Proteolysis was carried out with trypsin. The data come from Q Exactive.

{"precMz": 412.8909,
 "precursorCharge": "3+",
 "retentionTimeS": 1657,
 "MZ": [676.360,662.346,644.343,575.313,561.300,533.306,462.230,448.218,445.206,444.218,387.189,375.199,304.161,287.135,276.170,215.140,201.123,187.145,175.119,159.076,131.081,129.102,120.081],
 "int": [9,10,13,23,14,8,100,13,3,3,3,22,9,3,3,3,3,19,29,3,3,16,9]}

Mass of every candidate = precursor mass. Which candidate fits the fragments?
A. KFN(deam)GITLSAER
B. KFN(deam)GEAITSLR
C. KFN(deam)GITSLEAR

The answer is A. How many b and y ions does each candidate match? 10 for A, 3 for B and 8 for C.

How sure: 95%
Peak labels: y4 (462.230), y1 (175.119), y5 (575.313), y3 (375.199), int(IT-CO) (187.145), b5 (561.300), b4 (448.218), b6-H2O (644.343), b6 (662.346), y2 (304.161), y6 (676.360), Imm-F (120.081), a5 (533.306), int(SA-CO) (131.081), y2-NH3 (287.135), y4-NH3 (445.206), y4-H2O (444.218), int(LS) (201.123), int(SA) (159.076), int(N(deam)GIT) (387.189), int(IT) (215.140), b2 (276.170)